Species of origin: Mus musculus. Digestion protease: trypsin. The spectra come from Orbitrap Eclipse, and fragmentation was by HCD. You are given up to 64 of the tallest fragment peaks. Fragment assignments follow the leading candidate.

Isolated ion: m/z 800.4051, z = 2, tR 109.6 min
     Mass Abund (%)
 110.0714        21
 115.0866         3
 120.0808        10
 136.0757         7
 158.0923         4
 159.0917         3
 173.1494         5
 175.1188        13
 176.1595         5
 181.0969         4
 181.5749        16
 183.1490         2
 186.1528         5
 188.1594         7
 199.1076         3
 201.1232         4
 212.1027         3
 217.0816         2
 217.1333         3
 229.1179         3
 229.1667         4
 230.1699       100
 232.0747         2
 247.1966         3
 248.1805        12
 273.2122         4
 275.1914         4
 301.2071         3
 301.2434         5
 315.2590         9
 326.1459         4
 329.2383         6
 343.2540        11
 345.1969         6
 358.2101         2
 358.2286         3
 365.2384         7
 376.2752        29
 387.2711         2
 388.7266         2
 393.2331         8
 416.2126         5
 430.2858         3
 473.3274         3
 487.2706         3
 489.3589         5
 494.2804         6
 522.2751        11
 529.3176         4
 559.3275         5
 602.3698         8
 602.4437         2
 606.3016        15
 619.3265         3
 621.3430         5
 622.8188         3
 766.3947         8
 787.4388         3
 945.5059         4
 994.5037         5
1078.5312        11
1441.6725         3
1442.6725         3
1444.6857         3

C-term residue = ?
It is arginine (R).

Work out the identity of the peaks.
175.1188 -> y1 +R | 606.3016 -> y5 | 1078.5312 -> y9 | 393.2331 -> b1 +(+229.16)-Y | 522.2751 -> b2 +E | 619.3265 -> b3 +P | 766.3947 -> b4 +F | 994.5037 -> b6 +LD | 158.0923 -> y1-NH3 | 358.2101 -> y3-NH3 | 365.2384 -> a1 | 494.2804 -> a2 | 120.0808 -> immonium F | 136.0757 -> immonium Y | 230.1699 -> whole tag

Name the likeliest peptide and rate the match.
(+229.16)-YEPFLDC(+57.02)ALSR
Match confidence: 99%
Next best: none found

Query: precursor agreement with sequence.
Calculation gives m/z 800.4056, hence an error of -0.6 ppm.

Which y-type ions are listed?
y1, y5 and y9.